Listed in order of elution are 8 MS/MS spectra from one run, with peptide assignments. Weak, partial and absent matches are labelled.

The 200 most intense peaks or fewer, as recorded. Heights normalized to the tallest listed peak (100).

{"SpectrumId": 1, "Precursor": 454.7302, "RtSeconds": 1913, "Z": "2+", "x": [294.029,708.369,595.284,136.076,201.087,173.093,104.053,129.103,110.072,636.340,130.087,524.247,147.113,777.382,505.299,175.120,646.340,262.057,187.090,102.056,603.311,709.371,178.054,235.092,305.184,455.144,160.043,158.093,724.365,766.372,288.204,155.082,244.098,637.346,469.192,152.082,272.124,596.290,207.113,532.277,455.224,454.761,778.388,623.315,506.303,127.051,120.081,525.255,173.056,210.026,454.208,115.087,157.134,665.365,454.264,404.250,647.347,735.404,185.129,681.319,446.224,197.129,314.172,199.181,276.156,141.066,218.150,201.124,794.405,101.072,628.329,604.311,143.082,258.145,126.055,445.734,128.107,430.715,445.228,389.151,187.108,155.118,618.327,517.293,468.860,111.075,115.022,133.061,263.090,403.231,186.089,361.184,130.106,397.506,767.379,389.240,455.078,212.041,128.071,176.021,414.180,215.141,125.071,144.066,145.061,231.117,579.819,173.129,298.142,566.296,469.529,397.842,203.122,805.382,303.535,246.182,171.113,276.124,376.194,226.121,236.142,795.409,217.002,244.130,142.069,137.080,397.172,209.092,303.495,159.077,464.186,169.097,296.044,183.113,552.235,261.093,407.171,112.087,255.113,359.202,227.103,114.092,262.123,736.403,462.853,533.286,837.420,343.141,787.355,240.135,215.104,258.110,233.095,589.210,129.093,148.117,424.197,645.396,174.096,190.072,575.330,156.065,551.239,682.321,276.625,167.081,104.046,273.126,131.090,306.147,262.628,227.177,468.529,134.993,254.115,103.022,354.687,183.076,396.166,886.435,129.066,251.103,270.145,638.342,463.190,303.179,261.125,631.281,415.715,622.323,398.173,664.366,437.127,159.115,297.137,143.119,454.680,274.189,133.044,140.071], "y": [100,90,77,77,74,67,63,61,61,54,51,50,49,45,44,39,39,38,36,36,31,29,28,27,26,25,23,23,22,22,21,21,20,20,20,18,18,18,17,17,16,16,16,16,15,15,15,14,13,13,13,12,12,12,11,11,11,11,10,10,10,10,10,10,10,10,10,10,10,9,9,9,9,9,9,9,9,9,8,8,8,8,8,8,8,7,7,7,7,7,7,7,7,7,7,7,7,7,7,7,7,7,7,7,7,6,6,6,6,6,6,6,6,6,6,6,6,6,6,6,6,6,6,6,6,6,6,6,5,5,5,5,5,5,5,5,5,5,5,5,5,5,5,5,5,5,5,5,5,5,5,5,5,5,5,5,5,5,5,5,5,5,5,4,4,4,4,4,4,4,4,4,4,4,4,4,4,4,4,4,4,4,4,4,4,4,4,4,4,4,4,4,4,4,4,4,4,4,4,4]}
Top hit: GDVMTVSAK via the M+1 peak
Est. probability: 90%
Monoisotopic mass: 906.4481 Da
Explained intensity: 20%
Cleavages seen: 7 of 8
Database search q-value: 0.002
Annotated peaks: 104.053 imm M, 129.103 y1-H2O, 130.087 y1-NH3, 130.106 y1-H2O iso1, 131.090 y1-NH3 iso1, 145.061 a2, 147.113 y1, 148.117 y1 iso1, 173.056 b2, 201.124 y2-NH3, 218.150 y2, 244.130 a3, 254.115 b3-H2O, 272.124 b3, 273.126 b3 iso1, 305.184 y3, 359.202 y7-H2O²⁺, 404.250 y4, 445.228 parent-H2O²⁺, 445.734 parent-H2O²⁺ iso1, 505.299 y5, 506.303 y5 iso1, 618.327 y6-H2O, 636.340 y6, 637.346 y6 iso1, 735.404 y7, 736.403 y7 iso1

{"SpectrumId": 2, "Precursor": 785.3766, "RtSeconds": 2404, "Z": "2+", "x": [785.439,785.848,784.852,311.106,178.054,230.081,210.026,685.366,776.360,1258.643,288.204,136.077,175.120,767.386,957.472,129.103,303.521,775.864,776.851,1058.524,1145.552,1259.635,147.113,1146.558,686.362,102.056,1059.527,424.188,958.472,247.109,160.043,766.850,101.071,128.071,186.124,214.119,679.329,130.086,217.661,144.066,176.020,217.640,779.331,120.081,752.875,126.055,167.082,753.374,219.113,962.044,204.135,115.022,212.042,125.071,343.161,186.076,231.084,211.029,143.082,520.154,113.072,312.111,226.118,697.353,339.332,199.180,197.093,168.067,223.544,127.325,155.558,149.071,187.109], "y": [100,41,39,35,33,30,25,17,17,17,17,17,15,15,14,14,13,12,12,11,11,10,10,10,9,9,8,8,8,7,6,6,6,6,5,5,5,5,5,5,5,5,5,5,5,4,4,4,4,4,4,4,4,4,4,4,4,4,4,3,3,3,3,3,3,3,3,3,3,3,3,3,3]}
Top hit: YM(ox)LSTGNTPGQDLR via the M+1 peak
Est. probability: 99%
Monoisotopic mass: 1567.7301 Da
Explained intensity: 32%
Cleavages seen: 7 of 13
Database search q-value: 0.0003
Annotated peaks: 101.071 imm Q, 136.077 imm Y, 175.120 y1, 247.109 b2-CH4SO, 288.204 y2, 311.106 b2, 312.111 b2 iso1, 424.188 b3, 685.366 y6, 752.875 parent-CH4SO²⁺, 753.374 parent-CH4SO²⁺ iso1, 775.864 parent-H2O²⁺, 776.360 parent-NH3²⁺, 957.472 y9, 958.472 y9 iso1, 1058.524 y10, 1059.527 y10 iso1, 1145.552 y11, 1146.558 y11 iso1, 1258.643 y12

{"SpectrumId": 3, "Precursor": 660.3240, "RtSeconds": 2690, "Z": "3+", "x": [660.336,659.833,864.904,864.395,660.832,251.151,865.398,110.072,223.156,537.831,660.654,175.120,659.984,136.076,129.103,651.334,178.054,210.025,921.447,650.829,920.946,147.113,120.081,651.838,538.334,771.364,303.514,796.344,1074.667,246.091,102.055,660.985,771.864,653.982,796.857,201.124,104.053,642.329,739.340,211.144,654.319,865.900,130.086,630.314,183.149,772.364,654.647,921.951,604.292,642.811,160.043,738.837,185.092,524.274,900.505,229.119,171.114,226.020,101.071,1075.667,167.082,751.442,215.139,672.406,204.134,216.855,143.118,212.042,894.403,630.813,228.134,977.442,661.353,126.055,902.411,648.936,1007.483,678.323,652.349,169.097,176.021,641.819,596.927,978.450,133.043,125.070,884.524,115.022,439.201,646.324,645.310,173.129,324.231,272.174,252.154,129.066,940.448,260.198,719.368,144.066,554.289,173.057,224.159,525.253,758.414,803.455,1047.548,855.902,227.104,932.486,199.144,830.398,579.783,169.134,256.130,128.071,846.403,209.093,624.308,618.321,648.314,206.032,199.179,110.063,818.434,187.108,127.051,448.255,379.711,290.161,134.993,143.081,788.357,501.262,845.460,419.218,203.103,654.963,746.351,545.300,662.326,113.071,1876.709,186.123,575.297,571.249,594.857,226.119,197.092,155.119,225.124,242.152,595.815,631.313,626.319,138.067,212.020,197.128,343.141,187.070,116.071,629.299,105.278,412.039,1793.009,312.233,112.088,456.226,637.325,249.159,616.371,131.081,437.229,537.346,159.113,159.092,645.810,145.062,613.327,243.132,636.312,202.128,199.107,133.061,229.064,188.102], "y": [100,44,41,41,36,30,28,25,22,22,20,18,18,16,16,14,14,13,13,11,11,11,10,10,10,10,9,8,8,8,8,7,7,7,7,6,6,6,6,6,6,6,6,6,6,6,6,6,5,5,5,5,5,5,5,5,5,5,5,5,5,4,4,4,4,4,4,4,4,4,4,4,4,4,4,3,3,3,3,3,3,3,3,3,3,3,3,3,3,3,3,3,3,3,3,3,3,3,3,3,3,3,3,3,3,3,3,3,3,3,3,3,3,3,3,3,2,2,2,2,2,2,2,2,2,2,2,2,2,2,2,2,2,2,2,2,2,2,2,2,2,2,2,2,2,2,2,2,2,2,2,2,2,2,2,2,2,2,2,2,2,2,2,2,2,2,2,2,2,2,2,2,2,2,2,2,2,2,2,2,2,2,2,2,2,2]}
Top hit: HLWGEVC(cam)RPGYGLYDR via the M+1 peak
Est. probability: 75%
Annotated peaks: 102.055 imm E, 110.072 imm H, 112.088 imm R-NH3, 133.043 imm C(cam), 136.076 imm Y, 159.092 imm W, 175.120 y1, 223.156 a2, 224.159 a2 iso1, 251.151 b2, 252.154 b2 iso1, 419.218 b3-H2O, 437.229 b3, 653.982 parent-H2O³⁺, 654.319 parent-H2O³⁺ iso1, 659.984 parent³⁺, 678.323 b11²⁺, 771.364 y13²⁺, 771.864 y13²⁺ iso1, 772.364 y13²⁺ iso2, 855.902 y14-NH3²⁺, 864.395 y14²⁺, 864.904 y14²⁺ iso1, 865.398 y14²⁺ iso2, 865.900 y14²⁺ iso3, 902.411 b15²⁺, 920.946 y15²⁺, 921.447 y15²⁺ iso1, 921.951 y15²⁺ iso2, 940.448 y8

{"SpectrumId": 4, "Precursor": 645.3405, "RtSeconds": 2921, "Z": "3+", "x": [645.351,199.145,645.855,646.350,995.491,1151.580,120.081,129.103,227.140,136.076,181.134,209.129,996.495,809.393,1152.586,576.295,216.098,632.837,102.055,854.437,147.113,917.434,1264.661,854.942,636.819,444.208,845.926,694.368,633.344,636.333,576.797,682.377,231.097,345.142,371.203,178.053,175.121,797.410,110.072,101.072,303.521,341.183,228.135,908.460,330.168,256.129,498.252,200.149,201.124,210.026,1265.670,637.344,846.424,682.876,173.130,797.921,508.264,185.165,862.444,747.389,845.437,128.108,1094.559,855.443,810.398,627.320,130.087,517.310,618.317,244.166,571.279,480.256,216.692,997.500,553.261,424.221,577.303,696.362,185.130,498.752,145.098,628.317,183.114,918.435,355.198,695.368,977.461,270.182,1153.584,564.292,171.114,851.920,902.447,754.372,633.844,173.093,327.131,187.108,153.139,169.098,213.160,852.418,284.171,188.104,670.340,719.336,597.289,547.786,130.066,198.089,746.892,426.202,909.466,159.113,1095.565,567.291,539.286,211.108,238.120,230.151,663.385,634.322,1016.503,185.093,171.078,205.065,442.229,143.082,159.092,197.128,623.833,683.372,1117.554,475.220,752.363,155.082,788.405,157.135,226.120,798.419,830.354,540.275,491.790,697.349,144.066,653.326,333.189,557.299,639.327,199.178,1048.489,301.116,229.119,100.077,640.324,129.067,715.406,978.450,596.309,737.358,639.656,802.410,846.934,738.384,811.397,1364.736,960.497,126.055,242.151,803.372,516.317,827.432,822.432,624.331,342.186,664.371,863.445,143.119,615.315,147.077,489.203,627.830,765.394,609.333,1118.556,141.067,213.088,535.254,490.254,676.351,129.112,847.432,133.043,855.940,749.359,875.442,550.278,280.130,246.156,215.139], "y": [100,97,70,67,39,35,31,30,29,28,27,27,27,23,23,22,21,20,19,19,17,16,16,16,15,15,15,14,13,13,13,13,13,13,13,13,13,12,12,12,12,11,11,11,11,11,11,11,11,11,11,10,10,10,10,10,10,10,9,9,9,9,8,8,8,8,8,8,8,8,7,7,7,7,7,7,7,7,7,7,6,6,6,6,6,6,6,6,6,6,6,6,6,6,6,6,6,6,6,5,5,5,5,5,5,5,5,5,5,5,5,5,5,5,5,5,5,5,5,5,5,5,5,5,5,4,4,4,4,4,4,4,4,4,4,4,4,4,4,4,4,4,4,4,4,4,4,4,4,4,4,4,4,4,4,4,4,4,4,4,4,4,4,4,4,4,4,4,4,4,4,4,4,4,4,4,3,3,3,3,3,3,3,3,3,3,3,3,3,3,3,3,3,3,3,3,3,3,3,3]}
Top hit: (ac)-ALNTEVLGVSVDSVHSHK
Est. probability: 80%
Annotated peaks: 102.055 imm E, 110.072 imm H, 129.103 y1-H2O, 130.087 y1-NH3, 143.119 internal-LG-CO, 147.113 y1, 159.113 internal-VS-CO, 169.098 internal-VS-H2O, 171.114 internal-LG, 185.165 internal-VL-CO, 187.108 internal-VS, 188.104 internal-NT-CO, 198.089 internal-NT-H2O, 199.145 a2, 200.149 a2 iso1, 201.124 internal-EV-CO, 209.129 b2-H2O, 211.108 internal-EV-H2O, 213.088 internal-TE-H2O, 213.160 internal-VL, 216.098 internal-NT, 227.140 b2, 228.135 internal-LN, 229.119 internal-EV, 231.097 internal-TE, 270.182 internal-VLG, 284.171 y2, 327.131 internal-NTE-H2O, 330.168 internal-TEV, 341.183 b3, 342.186 b3 iso1, 345.142 internal-NTE, 371.203 y3, 424.221 b4-H2O, 442.229 b4, 444.208 internal-NTEV, 490.254 y4-H2O, 498.252 y9²⁺, 498.752 y9²⁺ iso1, 508.264 y4, 547.786 y10²⁺, 553.261 b5-H2O, 567.291 y11-H2O²⁺, 571.279 b5, 576.295 y11²⁺, 576.797 y11²⁺ iso1, 577.303 y11²⁺ iso2, 623.833 y12-H2O²⁺, 624.331 y12-H2O²⁺ iso1, 632.837 y12²⁺, 633.344 y12²⁺ iso1, 633.844 y12²⁺ iso2, 639.327 parent-H2O³⁺, 639.656 parent-H2O³⁺ iso1, 670.340 b6, 676.351 y6-H2O, 682.377 y13²⁺, 682.876 y13²⁺ iso1, 683.372 y13²⁺ iso2, 694.368 y6, 695.368 y6 iso1, 738.384 y14-NH3²⁺, 746.892 y14²⁺, 747.389 y14²⁺ iso1, 788.405 y15-H2O²⁺, 797.410 y15²⁺, 809.393 y7, 810.398 y7 iso1, 811.397 y7 iso2, 822.432 b8-H2O, 845.437 y16-H2O²⁺, 845.926 y16-NH3²⁺, 846.424 y16-NH3²⁺ iso1, 854.437 y16²⁺, 854.942 y16²⁺ iso1, 855.443 y16²⁺ iso2, 855.940 y16²⁺ iso3, 908.460 y8, 909.466 y8 iso1, 995.491 y9, 996.495 y9 iso1, 997.500 y9 iso2, 1094.559 y10, 1095.565 y10 iso1, 1151.580 y11, 1152.586 y11 iso1, 1153.584 y11 iso2, 1264.661 y12, 1265.670 y12 iso1

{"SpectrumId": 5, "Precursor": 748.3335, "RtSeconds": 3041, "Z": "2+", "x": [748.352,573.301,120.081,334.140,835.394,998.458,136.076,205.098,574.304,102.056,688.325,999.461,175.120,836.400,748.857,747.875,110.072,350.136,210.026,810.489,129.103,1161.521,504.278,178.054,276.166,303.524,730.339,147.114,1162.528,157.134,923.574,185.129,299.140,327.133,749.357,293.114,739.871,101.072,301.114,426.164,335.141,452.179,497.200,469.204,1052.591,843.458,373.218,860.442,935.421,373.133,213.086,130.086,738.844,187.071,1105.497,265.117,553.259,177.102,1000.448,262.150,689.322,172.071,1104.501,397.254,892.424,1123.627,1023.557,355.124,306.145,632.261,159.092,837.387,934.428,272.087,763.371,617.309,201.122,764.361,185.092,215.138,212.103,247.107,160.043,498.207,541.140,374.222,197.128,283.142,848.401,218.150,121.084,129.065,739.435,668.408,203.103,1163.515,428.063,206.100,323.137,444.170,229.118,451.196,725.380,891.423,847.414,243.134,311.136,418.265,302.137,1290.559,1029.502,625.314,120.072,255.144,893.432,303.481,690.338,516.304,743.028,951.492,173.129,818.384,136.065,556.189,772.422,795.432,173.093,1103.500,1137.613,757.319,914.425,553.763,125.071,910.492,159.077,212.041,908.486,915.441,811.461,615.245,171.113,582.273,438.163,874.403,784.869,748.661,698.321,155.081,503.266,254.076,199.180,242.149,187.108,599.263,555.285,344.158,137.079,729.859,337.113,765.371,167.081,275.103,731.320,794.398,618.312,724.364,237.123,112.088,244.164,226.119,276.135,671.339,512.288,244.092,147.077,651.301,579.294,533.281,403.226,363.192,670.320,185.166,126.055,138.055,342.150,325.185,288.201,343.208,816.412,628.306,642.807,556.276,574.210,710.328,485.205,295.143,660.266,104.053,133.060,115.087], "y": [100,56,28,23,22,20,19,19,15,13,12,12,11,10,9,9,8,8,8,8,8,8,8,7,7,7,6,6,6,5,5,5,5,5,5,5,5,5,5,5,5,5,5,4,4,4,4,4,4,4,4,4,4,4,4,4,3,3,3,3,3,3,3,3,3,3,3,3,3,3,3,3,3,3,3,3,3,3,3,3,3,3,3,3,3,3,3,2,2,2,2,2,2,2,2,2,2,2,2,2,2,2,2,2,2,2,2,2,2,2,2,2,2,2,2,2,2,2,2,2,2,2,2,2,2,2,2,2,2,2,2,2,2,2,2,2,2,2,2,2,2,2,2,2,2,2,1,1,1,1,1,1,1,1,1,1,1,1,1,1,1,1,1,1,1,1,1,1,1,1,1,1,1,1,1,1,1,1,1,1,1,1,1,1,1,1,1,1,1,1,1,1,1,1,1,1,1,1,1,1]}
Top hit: FGEYYFDPAETR via the M+1 peak
Est. probability: 99%
Monoisotopic mass: 1493.6463 Da
Explained intensity: 42%
Cleavages seen: 8 of 11
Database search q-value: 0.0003
Annotated peaks: 102.056 imm E, 112.088 imm R-NH3, 120.081 imm F, 121.084 imm F iso1, 136.076 imm Y, 137.079 imm Y iso1, 159.077 internal-GE-CO, 175.120 y1, 177.102 a2, 185.092 internal-DP-CO, 187.071 internal-GE, 205.098 b2, 206.100 b2 iso1, 213.086 internal-DP, 265.117 internal-EY-CO, 275.103 internal-EY-H2O, 276.166 y2, 293.114 internal-EY, 299.140 internal-YY-CO, 306.145 a3, 327.133 internal-YY, 334.140 b3, 335.141 b3 iso1, 350.136 internal-GEY, 426.164 internal-YFD, 469.204 a4, 497.200 b4, 498.207 b4 iso1, 555.285 y5-H2O, 556.276 y5-NH3, 573.301 y5, 574.304 y5 iso1, 660.266 b5, 670.320 y6-H2O, 688.325 y6, 689.322 y6 iso1, 835.394 y7, 836.400 y7 iso1, 998.458 y8, 999.461 y8 iso1, 1161.521 y9, 1162.528 y9 iso1, 1290.559 y10

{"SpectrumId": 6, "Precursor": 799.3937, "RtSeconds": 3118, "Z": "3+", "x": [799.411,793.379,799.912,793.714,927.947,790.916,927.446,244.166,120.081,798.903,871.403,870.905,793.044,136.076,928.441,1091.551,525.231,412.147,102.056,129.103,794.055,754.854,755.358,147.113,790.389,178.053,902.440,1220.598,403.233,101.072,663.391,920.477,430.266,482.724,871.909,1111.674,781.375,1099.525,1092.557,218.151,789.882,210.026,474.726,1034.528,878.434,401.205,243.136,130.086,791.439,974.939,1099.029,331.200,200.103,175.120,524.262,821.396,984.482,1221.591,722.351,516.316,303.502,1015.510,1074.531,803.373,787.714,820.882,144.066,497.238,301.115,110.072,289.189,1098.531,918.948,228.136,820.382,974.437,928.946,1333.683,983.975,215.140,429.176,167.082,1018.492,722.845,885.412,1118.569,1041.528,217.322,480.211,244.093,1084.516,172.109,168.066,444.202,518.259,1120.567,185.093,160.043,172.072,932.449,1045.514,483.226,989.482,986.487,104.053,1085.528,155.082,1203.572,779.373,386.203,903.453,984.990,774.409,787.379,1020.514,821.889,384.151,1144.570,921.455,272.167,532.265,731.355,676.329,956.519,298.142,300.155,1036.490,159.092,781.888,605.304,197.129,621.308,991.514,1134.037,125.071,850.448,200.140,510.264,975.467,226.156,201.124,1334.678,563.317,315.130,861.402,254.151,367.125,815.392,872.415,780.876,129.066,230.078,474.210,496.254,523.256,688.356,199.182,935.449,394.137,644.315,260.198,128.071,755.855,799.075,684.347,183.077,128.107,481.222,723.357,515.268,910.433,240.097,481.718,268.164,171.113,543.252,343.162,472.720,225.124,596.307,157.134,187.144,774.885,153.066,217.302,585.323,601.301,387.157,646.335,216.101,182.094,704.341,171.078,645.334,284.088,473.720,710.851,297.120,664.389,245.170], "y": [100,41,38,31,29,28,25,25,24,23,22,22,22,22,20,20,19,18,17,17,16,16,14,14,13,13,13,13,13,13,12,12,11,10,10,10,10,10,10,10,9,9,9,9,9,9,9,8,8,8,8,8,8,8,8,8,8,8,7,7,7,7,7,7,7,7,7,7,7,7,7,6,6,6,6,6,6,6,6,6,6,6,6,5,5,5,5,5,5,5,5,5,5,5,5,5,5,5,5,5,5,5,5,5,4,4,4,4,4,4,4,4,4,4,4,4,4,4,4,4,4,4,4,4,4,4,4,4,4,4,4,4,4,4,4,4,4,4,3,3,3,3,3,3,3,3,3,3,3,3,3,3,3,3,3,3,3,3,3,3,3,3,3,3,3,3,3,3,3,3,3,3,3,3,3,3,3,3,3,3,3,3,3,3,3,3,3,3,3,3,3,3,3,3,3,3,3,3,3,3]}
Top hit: QADNILTMPSDRVDYMDVSPK via the M+1 peak
Est. probability: 85%
Monoisotopic mass: 2394.1195 Da
Explained intensity: 38%
Cleavages seen: 14 of 20
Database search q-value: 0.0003
Annotated peaks: 101.072 a1, 104.053 imm M, 129.103 y1-H2O, 130.086 y1-NH3, 136.076 imm Y, 147.113 y1, 172.109 a2, 182.094 b2-H2O, 183.077 b2-NH3, 200.103 b2, 226.156 y2-H2O, 244.166 y2, 245.170 y2 iso1, 297.120 b3-H2O, 301.115 internal-ADN, 315.130 b3, 331.200 y3, 343.162 internal-DNI, 412.147 b4-NH3, 429.176 b4, 430.266 y4, 525.231 b5-NH3, 596.307 y10-H2O²⁺, 605.304 y10²⁺, 676.329 y6, 754.854 y13²⁺, 755.358 y13²⁺ iso1, 755.855 y13²⁺ iso2, 793.044 parent-H2O³⁺, 793.379 parent-NH3³⁺, 793.714 parent-NH3³⁺ iso1, 794.055 parent-NH3³⁺ iso2, 820.382 y14²⁺, 820.882 y14²⁺ iso1, 821.396 y7-H2O, 870.905 y15²⁺, 871.403 y15²⁺ iso1, 871.909 y15²⁺ iso2, 872.415 y15²⁺ iso3, 918.948 y16-NH3²⁺, 927.446 y16²⁺, 927.947 y16²⁺ iso1, 928.441 y16²⁺ iso2, 928.946 y16²⁺ iso3, 974.437 b17-H2O²⁺, 974.939 b17-NH3²⁺, 975.467 y17-NH3²⁺, 983.975 y17²⁺, 984.482 y17²⁺ iso1, 984.990 y17²⁺ iso2, 1098.531 y19²⁺, 1099.029 y19²⁺ iso1, 1099.525 y19²⁺ iso2, 1134.037 y20²⁺

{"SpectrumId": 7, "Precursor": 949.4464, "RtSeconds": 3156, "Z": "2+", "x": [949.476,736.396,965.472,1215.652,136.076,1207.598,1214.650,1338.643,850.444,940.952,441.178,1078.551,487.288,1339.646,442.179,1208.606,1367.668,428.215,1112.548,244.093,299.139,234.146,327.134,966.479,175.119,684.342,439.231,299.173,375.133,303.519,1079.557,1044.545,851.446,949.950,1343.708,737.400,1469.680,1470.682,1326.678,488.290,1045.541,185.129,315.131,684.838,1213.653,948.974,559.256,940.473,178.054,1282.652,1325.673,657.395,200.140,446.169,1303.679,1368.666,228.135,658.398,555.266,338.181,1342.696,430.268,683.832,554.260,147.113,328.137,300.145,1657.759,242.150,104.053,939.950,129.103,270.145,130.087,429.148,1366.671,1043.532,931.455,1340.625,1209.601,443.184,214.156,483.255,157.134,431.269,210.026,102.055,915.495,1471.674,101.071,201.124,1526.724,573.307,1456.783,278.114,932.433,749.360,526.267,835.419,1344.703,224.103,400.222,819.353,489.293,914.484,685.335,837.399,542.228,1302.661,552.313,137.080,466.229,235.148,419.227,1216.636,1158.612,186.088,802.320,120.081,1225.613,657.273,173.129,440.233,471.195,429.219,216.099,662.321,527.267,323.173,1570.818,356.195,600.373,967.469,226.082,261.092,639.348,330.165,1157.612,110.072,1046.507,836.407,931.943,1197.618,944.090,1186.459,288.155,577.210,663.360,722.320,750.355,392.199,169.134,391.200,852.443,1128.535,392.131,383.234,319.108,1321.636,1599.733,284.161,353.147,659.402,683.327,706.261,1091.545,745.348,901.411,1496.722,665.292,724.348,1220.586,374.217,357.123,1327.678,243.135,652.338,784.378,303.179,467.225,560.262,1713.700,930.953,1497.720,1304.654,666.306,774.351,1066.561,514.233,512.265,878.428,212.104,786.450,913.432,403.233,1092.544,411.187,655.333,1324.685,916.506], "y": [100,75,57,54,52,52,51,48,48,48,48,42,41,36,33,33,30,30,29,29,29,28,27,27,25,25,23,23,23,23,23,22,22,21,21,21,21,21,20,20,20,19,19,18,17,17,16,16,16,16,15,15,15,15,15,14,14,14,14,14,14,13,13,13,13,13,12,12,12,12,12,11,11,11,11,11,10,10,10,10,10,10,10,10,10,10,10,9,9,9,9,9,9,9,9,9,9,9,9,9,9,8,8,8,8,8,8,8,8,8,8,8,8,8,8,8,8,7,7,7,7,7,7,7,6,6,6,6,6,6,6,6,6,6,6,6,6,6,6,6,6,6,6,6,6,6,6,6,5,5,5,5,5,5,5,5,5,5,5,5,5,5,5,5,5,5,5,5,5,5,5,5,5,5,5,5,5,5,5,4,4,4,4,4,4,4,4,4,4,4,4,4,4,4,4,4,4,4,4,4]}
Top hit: IANEMMELDNPSLTYR via the M+1 peak
Est. probability: 99%
Monoisotopic mass: 1895.8757 Da
Explained intensity: 36%
Cleavages seen: 14 of 15
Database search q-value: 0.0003
Annotated peaks: 102.055 imm E, 104.053 imm M, 136.076 imm Y, 137.080 imm Y iso1, 157.134 a2, 175.119 y1, 185.129 b2, 299.173 b3, 315.131 internal-ANE, 327.134 internal-DNP, 328.137 internal-DNP iso1, 338.181 y2, 357.123 internal-NEM-H2O, 375.133 internal-NEM, 392.131 internal-EMM, 400.222 a4, 411.187 b4-NH3, 428.215 b4, 429.219 b4 iso1, 439.231 y3, 440.233 y3 iso1, 446.169 internal-ANEM, 542.228 b5-NH3, 552.313 y4, 559.256 b5, 560.262 b5 iso1, 639.348 y5, 736.396 y6, 737.400 y6 iso1, 802.320 b7-NH3, 850.444 y7, 851.446 y7 iso1, 852.443 y7 iso2, 939.950 parent-H2O²⁺, 965.472 y8, 966.479 y8 iso1, 1078.551 y9, 1079.557 y9 iso1, 1207.598 y10, 1208.606 y10 iso1, 1209.601 y10 iso2, 1338.643 y11, 1339.646 y11 iso1, 1469.680 y12, 1470.682 y12 iso1, 1471.674 y12 iso2

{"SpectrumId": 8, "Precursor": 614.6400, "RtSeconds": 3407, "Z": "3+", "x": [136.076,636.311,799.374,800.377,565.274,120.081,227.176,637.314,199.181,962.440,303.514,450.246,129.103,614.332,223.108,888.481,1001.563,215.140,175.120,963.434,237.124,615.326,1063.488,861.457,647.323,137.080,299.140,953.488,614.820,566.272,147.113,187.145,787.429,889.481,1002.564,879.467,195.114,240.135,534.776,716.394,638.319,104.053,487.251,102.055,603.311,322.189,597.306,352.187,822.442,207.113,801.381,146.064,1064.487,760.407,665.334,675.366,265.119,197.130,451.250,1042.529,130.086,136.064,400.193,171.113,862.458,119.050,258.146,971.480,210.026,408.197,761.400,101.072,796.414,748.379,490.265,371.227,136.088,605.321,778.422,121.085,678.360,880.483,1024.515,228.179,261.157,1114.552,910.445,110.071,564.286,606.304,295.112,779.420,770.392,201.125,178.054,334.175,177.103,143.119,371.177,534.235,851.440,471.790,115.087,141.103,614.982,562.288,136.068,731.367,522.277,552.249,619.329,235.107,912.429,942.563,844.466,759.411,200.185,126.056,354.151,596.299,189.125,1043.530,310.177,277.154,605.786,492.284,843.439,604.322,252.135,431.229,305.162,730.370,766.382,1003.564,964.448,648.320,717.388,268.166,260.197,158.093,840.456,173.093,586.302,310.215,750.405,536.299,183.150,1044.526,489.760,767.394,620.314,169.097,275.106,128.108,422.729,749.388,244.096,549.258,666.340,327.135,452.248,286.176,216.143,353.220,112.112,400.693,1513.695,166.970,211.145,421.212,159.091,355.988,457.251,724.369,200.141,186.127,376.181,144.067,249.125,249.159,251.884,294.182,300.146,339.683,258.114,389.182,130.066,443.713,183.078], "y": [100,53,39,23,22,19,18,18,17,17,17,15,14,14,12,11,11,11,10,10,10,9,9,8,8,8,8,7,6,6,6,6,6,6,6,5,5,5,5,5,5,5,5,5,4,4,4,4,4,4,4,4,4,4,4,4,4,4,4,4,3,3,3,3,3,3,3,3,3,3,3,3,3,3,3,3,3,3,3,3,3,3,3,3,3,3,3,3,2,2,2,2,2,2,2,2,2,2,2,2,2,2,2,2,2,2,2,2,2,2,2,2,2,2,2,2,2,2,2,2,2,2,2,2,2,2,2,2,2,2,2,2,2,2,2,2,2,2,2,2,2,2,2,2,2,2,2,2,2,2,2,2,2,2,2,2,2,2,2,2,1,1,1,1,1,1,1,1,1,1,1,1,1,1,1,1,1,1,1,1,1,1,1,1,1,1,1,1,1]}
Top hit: EKMYLLTYYADQFR via the M+1 peak
Est. probability: 99%
Monoisotopic mass: 1839.8866 Da
Explained intensity: 59%
Cleavages seen: 12 of 13
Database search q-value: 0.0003
Annotated peaks: 101.072 imm Q, 102.055 a1, 104.053 imm M, 120.081 imm F, 121.085 imm F iso1, 136.076 imm Y, 137.080 imm Y iso1, 158.093 y1-NH3, 175.120 y1, 187.145 internal-LT-CO, 197.130 internal-LT-H2O, 199.181 internal-LL-CO, 200.185 internal-LL-CO iso1, 207.113 internal-YA-CO, 215.140 internal-LT, 216.143 internal-LT iso1, 227.176 internal-LL, 228.179 internal-LL iso1, 235.107 internal-YA, 237.124 internal-TY-CO, 240.135 b2-H2O, 249.159 internal-YL-CO, 258.146 b2, 265.119 internal-TY, 277.154 internal-YL, 295.112 internal-MY, 299.140 internal-YY-CO, 300.146 internal-YY-CO iso1, 305.162 y2-NH3, 322.189 y2, 327.135 internal-YY, 371.177 b3-H2O, 389.182 b3, 400.193 y6²⁺, 400.693 y6²⁺ iso1, 408.197 internal-MYL, 431.229 b7-H2O²⁺, 450.246 y3, 451.250 y3 iso1, 534.235 b4-H2O, 552.249 b4, 565.274 y4, 636.311 y5, 637.314 y5 iso1, 638.319 y5 iso2, 647.323 b5-H2O, 665.334 b5, 666.340 b5 iso1, 760.407 b6-H2O, 761.400 b6-NH3, 778.422 b6, 779.420 b6 iso1, 799.374 y6, 800.377 y6 iso1, 801.381 y6 iso2, 861.457 b7-H2O, 862.458 b7-H2O iso1, 879.467 b7, 962.440 y7, 1024.515 b8-H2O, 1042.529 b8, 1043.530 b8 iso1, 1044.526 b8 iso2, 1063.488 y8, 1064.487 y8 iso1

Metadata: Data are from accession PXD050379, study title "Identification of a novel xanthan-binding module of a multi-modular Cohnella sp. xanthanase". The biological material was derived from Cohnella sp. Experimental condition: strain: 56 VKM B-36720; genome: JAZDQE000000000; material: culture supernatant (secretome); extract: in-gel tryptic digest. Proteolytic enzyme: trypsin. The measurements used Q Exactive HF as the mass spectrometer and HCD for fragmentation.